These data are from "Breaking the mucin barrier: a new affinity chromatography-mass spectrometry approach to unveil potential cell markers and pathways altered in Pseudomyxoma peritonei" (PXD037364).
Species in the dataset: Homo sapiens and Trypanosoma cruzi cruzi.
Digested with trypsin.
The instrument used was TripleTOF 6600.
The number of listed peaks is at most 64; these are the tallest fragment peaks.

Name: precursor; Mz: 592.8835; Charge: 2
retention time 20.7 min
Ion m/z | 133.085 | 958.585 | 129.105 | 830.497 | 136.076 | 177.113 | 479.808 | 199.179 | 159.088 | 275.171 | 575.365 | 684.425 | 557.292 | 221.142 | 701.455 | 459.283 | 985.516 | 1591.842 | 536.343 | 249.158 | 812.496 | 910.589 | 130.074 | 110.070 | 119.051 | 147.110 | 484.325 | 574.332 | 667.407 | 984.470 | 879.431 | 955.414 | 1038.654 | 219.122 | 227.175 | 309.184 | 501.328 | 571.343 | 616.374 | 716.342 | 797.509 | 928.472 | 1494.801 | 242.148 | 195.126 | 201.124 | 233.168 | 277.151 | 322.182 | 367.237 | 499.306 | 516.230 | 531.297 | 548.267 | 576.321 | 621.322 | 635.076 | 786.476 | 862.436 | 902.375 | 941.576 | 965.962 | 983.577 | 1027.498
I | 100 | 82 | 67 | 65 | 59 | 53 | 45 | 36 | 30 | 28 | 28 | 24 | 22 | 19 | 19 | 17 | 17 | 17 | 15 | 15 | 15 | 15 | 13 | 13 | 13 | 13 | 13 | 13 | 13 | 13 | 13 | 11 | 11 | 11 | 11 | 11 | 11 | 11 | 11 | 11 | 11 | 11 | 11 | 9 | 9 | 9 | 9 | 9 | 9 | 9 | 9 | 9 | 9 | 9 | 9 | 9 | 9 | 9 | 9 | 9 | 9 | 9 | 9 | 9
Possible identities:
1. LLKESLLLQK | very strong
Modifications: none
Molecular formula: C55H101N13O15
Intensity explained: 31%
Protein's organism: Homo sapiens
Order not shown by the fragments: none
Labelled peaks: 147.110 = y1+, 275.171 = y2+, 701.455 = y6+, 830.497 = y7+, 958.585 = y8+, 536.343 = y9++, 227.175 = b2+, 571.343 = b5+, 684.425 = b6+, 797.509 = b7+, 910.589 = b8+, 1038.654 = b9+, 812.496 = y7-H2O+, 941.576 = y8-NH3+, 667.407 = b6-NH3+, 199.179 = a2+